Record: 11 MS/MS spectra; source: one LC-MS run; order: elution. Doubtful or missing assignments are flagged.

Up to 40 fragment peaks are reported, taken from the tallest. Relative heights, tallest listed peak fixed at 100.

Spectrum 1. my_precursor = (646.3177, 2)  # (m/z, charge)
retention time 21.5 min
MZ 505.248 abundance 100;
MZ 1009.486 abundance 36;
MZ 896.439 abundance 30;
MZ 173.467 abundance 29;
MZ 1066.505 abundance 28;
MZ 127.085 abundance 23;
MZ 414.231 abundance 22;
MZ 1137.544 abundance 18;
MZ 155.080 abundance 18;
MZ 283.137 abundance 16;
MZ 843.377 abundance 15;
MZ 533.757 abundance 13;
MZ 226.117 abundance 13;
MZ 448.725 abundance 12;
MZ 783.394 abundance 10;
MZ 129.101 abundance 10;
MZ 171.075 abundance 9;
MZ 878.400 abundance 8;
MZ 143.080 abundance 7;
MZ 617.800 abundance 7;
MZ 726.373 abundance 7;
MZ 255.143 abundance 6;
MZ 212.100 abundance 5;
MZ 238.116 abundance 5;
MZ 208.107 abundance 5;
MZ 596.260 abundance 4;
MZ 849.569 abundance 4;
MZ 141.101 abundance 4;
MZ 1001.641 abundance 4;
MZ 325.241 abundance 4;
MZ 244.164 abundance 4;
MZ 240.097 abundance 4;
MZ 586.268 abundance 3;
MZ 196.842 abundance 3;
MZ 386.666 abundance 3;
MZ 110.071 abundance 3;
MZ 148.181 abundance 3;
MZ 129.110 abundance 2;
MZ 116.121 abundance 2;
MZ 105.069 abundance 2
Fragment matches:
  244.164 y2 +PK
  414.231 y4 +P[+15.9949]G
  726.373 y8
  783.394 y9 +G
  896.439 y10 +P[+15.9949]
  448.725 y10^2
  1009.486 y11 +P[+15.9949]
  505.248 y11^2
  1066.505 y12 +G
  533.757 y12^2
  1137.544 y13 +A
  617.800 y14^2 +P
  155.080 b2 +GP
  226.117 b3 +A
  283.137 b4 +G
  878.400 b11
  129.101 y1-H2O
  208.107 b3-H2O
  127.085 a2
  255.143 a4
  143.080 internal GP[+15.9949]-CO
  171.075 internal GP[+15.9949]
Peptide call: GPAGP[+15.9949]P[+15.9949]GPSGAP[+15.9949]GPK, probability 75%
Observed mass: 1290.621 Da

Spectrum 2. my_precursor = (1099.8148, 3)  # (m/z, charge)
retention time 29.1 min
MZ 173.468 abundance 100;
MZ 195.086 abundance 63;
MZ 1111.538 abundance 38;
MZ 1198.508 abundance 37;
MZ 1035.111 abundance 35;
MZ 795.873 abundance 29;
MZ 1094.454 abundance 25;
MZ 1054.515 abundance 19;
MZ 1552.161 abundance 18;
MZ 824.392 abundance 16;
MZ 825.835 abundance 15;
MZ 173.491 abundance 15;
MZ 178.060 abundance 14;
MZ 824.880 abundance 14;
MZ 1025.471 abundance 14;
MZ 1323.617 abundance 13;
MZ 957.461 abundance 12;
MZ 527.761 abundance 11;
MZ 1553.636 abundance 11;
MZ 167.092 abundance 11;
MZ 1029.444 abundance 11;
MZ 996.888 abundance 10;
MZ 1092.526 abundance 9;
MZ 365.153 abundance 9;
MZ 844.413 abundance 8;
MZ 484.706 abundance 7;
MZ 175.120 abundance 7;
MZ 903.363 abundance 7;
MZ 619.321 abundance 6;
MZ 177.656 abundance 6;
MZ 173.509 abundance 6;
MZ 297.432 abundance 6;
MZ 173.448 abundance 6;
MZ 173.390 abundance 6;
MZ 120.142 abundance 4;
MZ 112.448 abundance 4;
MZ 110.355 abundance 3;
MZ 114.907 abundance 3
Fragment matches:
  175.120 y1 +R
  619.321 y6
  844.413 y9 +GPA
  957.461 y10 +P[+15.9949]
  1054.515 y11 +P
  527.761 y11^2
  1111.538 y12 +G
  1323.617 y14 +PD
  795.873 y17^2 +P[+15.9949]PG
  824.392 y18^2 +G
  1552.161 y34^2
  1035.111 y34^3
  195.086 b2 +GH
  365.153 b4 +P[+15.9949]G
  825.835 b18^2
  1553.636 b35-NH3^2
  167.092 a2
Peptide call: GHP[+15.9949]GPAGSP[+15.9949]GDKGDSGEDGP[+15.9949]PGPDGPP[+15.9949]GPAGTTGQR, probability 20% or GHP[+15.9949]GP[+15.9949]AGSPGDKGDSGEDGPP[+15.9949]GPDGPP[+15.9949]GPAGTTGQR, probability 20%
Observed mass: 3296.423 Da

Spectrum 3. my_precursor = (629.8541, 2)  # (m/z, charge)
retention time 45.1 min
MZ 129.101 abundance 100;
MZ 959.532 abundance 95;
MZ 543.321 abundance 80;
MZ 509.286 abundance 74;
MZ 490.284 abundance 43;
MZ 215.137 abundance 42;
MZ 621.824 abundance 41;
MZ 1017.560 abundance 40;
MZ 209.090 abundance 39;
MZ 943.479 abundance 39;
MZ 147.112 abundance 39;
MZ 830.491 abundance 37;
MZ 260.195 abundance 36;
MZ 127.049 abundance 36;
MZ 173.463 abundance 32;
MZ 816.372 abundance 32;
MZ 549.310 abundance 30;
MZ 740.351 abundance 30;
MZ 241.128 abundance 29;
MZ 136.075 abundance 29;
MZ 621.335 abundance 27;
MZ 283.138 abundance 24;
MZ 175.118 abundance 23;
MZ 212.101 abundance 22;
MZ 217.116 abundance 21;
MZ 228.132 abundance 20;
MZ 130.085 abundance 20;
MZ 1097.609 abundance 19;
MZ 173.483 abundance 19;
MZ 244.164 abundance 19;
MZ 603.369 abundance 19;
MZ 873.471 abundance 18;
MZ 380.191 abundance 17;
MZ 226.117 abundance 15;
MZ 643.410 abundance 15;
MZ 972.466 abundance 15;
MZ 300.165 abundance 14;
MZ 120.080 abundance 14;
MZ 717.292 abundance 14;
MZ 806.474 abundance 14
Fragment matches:
  147.112 y1 +K
  260.195 y2 +L
  490.284 y4 +TE
  603.369 y5 +I
  830.491 y7 +NL
  959.532 y8 +E
  300.165 b2 +[+57.0215]-NK
  129.101 y1-H2O
  130.085 y1-NH3
  283.138 b2-NH3
  621.335 parent-NH3^2
Peptide call: [+57.0215]-NKENLITELK, probability 65% or NK[+57.0215]ENLITELK, probability 10%
Observed mass: 1257.694 Da

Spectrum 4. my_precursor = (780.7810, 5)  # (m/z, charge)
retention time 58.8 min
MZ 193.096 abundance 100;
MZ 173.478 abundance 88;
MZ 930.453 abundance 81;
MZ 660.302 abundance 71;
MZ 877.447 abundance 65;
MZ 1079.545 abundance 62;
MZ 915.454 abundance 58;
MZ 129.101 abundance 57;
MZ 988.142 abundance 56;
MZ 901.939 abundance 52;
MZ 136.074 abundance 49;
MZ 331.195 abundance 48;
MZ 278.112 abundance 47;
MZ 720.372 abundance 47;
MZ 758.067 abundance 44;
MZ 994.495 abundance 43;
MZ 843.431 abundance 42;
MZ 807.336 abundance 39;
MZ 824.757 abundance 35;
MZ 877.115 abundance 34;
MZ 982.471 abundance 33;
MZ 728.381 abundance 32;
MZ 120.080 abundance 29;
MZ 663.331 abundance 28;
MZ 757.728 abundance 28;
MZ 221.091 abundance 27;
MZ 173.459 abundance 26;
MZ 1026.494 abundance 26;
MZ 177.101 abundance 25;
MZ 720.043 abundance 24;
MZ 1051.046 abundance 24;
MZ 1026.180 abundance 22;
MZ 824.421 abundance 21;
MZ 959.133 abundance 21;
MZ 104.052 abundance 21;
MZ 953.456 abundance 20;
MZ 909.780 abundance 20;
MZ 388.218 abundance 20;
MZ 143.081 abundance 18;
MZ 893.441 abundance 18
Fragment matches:
  331.195 y3 +PSK
  930.453 y17^2
  994.495 y18^2 +K
  663.331 y18^3
  1051.046 y19^2 +I
  1079.545 y20^2 +G
  720.043 y20^3
  757.728 y21^3 +L
  824.421 y23^3 +EA
  843.431 y24^3 +G
  877.115 y25^3 +T
  915.454 y26^3 +D
  959.133 y27^3 +M
  988.142 y28^3 +S
  221.091 b2 +GY
  278.112 b3 +G
  129.101 y1-H2O
  807.336 b10-H2O
  193.096 a2
  104.052 imm. M
  120.080 imm. F
  136.074 imm. Y
  720.372 y20^3 13C
  758.067 y21^3 13C
  824.757 y23^3 13C
  877.447 y25^3 13C
Peptide call: GYGFGGGAGTLSMDTGEALGIKPAGQTSH[+57.0215]RPTNNPNPSK, probability 25%
Observed mass: 3898.869 Da

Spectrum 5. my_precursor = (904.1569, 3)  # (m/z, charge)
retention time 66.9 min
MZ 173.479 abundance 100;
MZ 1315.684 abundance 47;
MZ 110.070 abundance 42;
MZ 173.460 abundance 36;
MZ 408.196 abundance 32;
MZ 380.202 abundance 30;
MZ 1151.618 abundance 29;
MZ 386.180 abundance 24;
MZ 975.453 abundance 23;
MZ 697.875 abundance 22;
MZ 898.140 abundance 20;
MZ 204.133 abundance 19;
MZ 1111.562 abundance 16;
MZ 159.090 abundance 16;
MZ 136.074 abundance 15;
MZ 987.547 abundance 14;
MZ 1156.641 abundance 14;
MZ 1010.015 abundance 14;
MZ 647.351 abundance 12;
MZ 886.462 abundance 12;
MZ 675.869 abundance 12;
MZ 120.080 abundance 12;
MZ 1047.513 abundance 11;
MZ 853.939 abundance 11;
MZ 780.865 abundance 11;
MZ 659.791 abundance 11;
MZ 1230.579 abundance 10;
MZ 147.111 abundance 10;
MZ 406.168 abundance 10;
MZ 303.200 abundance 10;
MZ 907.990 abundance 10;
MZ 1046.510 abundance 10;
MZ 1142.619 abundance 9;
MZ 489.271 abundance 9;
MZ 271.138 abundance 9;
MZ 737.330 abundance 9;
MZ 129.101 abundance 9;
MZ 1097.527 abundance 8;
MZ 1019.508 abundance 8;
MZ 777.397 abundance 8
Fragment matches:
  147.111 y1 +K
  204.133 y2 +G
  303.200 y3 +V
  489.271 y4 +W
  1315.684 y13
  777.397 y15^2 +HT
  1151.618 y23^2
  271.138 b3 +AAQ
  408.196 b4 +H
  1156.641 b12
  647.351 b13^2 +H
  697.875 b14^2 +T
  853.939 b18^2
  129.101 y1-H2O
  1142.619 y23-H2O^2
  1010.015 b21-H2O^2
  380.202 a4
  898.140 parent-NH3^3
  110.070 imm. H
  159.090 imm. W
Peptide call: AAQHPPALAVLSHTPSGATQTIAWVGK as its M+1 isotope, probability 90%
Explained intensity: 51%
Bond coverage: 10 of 26
Observed mass: 2709.449 Da (M+1 peak)
Order taken from the database: A1-Q3, P5-S12, P15-A18, T19-A23

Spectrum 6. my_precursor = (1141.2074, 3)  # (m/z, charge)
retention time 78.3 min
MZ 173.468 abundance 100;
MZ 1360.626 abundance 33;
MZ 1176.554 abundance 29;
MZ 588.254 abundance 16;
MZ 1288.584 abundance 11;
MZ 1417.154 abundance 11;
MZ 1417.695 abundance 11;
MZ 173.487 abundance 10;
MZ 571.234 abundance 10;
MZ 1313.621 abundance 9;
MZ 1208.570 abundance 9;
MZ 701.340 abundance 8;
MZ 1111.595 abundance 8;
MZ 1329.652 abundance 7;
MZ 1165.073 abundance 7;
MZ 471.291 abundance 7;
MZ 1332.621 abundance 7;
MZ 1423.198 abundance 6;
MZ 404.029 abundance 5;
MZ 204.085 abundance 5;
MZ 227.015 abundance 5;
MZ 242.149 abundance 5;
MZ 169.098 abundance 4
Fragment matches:
  1176.554 y10
  1313.621 y11 +H
  1165.073 y21^2
  1208.570 y22^2 +S
  1288.584 y23^2 +C[+57.0215]
  1360.626 y25^2 +GS
  1417.154 y26^2 +I
  588.254 b6
  701.340 b7 +I
  571.234 b6-NH3
  242.149 internal QL
Peptide call: DTGSNLIGSC[+57.0215]SSSQSESIALLHPESSISC[+57.0215]QLR as its M+1 isotope, probability 60%
Observed mass: 3420.600 Da (M+1 peak)

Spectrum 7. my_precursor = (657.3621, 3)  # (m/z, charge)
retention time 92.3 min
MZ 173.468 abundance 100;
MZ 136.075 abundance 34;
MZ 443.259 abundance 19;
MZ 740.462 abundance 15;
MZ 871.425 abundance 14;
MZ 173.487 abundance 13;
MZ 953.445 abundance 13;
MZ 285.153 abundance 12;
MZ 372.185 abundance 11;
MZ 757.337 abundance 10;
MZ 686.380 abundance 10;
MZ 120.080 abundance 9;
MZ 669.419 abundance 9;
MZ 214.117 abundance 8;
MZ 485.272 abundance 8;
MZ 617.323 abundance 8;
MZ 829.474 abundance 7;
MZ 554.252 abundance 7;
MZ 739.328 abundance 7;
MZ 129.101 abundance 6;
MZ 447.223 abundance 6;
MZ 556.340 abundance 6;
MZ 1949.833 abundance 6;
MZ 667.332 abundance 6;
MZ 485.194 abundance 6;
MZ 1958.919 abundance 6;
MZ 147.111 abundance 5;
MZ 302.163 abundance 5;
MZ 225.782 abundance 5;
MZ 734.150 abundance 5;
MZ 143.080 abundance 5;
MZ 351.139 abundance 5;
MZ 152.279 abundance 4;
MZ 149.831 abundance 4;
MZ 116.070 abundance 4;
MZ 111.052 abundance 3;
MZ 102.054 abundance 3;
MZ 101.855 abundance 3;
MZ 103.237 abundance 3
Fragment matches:
  147.111 y1 +K
  443.259 y5
  556.340 y6 +L
  669.419 y7 +L
  740.462 y8 +A
  757.337 b8
  953.445 b10 +PV
  129.101 y1-H2O
  739.328 b8-H2O
  102.054 imm. E
  136.075 imm. Y
Peptide call: SPDEGAVTPVYLALLPAGAK as its M+1 isotope, probability 90%
Explained intensity: 31%
Bond coverage: 7 of 19
Organism: Labeo rohita
Observed mass: 1969.064 Da (M+1 peak)
Order taken from the database: S1-T8, P9-V10, Y11-L12, P16-A19

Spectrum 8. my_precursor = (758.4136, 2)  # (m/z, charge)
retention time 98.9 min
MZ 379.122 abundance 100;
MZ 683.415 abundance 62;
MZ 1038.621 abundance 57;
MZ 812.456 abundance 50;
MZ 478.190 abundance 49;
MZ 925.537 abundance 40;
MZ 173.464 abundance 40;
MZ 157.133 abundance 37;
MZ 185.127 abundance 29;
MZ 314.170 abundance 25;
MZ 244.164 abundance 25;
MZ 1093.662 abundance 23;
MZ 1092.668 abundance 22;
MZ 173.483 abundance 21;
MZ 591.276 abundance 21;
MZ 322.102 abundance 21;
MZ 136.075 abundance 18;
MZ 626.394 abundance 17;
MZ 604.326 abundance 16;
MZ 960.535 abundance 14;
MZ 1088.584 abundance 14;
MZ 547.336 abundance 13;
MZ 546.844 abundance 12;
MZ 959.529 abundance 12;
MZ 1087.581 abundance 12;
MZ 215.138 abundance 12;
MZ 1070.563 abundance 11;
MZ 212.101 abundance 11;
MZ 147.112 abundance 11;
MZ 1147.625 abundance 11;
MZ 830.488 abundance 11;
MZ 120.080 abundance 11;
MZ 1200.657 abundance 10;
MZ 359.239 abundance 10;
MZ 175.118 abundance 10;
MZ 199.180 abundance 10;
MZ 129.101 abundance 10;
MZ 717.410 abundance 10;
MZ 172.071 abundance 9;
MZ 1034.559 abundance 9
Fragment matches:
  175.118 y1 +R
  359.239 y3 +AL
  626.394 y6 +PGI
  683.415 y7 +G
  812.456 y8 +E
  925.537 y9 +L
  1038.621 y10 +L
  322.102 b2 +[+43.0058]-DY
  379.122 b3 +G
  478.190 b4 +V
  591.276 b5 +L
  157.133 internal IA-CO
  185.127 internal IA
  212.101 internal GPG
  136.075 imm. Y
Peptide call: [+43.0058]-DYGVLLEGPGIALR, probability 85%
Explained intensity: 59%
Bond coverage: 9 of 13
Observed mass: 1514.813 Da
Order taken from the database: D1-Y2, P9-I11, A12-L13

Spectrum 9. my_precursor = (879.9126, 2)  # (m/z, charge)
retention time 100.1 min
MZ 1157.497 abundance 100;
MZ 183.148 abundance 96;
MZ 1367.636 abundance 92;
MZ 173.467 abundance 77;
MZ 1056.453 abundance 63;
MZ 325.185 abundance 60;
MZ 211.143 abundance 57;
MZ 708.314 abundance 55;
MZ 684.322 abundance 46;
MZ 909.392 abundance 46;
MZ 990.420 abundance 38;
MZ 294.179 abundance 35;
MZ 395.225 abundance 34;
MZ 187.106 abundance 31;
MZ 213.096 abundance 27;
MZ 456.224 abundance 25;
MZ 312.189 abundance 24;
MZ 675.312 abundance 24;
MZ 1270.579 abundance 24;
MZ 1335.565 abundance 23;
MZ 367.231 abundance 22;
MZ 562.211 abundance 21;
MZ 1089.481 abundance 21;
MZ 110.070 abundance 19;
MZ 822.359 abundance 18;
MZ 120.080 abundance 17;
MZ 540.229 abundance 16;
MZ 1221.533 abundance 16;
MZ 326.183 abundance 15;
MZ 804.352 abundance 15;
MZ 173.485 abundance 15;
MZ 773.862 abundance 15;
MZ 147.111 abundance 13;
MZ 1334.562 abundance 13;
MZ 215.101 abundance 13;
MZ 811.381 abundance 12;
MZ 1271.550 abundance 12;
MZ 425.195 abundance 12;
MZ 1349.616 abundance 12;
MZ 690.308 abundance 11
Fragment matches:
  213.096 y2 +HG
  326.183 y3 +L
  804.352 y7
  990.420 y8 +W
  1089.481 y9 +V
  1334.562 y11 +NM
  215.101 b2 +DV
  187.106 a2
  110.070 imm. H
  120.080 imm. F
Peptide call: DVPLNMVWDFSELHG, probability 95%
Explained intensity: 16%
Bond coverage: 7 of 14
Observed mass: 1757.811 Da
Order taken from the database: D1-V2, P3-L4, N5-M6, D9-E12, H14-G15

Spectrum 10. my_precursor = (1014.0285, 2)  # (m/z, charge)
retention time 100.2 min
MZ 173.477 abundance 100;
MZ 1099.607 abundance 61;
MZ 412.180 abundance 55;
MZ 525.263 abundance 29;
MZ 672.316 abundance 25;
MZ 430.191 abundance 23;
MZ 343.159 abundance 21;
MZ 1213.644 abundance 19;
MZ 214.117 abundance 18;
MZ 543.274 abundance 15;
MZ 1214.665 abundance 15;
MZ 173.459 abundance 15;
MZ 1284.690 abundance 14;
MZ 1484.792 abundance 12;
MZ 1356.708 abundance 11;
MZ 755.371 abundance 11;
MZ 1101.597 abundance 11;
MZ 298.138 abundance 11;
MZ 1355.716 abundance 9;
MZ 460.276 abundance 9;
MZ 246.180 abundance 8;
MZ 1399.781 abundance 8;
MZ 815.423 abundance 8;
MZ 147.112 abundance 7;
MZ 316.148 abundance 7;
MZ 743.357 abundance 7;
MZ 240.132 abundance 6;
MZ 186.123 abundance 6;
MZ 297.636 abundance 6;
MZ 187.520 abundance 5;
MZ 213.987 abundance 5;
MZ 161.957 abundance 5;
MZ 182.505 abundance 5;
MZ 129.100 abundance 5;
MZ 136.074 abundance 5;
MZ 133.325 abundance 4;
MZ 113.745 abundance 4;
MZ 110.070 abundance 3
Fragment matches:
  147.112 y1 +K
  246.180 y2 +V
  460.276 y4 +DV
  1099.607 y10
  1213.644 y11 +N
  1284.690 y12 +A
  1355.716 y13 +A
  214.117 b2 +[+43.0058]-AV
  343.159 b3 +E
  430.191 b4 +S
  543.274 b5 +I
  672.316 b6 +E
  743.357 b7 +A
  129.100 y1-H2O
  815.423 y7-NH3
  412.180 b4-H2O
  525.263 b5-H2O
  186.123 a2
  298.138 internal VES-H2O
  316.148 internal VES
  1356.708 y13 13C
Peptide call: [+43.0058]-AVESIEAANPGLQMLDVVK, probability 90%
Explained intensity: 62%
Bond coverage: 11 of 18
Observed mass: 2026.042 Da
Order taken from the database: A1-V2, P10-L15, D16-V17

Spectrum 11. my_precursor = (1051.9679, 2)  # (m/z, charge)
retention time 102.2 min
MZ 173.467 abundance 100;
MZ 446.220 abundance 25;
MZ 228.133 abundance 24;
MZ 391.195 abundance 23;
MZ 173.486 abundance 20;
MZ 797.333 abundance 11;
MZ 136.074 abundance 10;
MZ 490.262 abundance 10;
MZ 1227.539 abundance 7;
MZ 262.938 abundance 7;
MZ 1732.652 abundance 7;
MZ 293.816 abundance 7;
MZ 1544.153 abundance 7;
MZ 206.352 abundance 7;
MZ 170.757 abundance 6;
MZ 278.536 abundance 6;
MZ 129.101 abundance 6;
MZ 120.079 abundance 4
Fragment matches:
  446.220 y4
  228.133 b2 +[+43.0058]-LA
  391.195 b3 +Y
  490.262 b4 +V
  129.101 a1
  120.079 imm. F
  136.074 imm. Y
Peptide call: [+43.0058]-LAYVSNWGEGWGFM[+15.9949]PSDK, probability 30% or [+43.0058]-LAYVSNWGEGW[+15.9949]GFMPSDK, probability 5%
Observed mass: 2101.921 Da

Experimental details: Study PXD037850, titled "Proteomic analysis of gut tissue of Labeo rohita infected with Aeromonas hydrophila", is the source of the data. Species: Labeo rohita. Experimental condition: material: intestine tissue; treatment: vehicle (PBS injection); time: 48 hours post infection. Digestion enzyme: trypsin. Spectra from Orbitrap Fusion, fragmentation method HCD.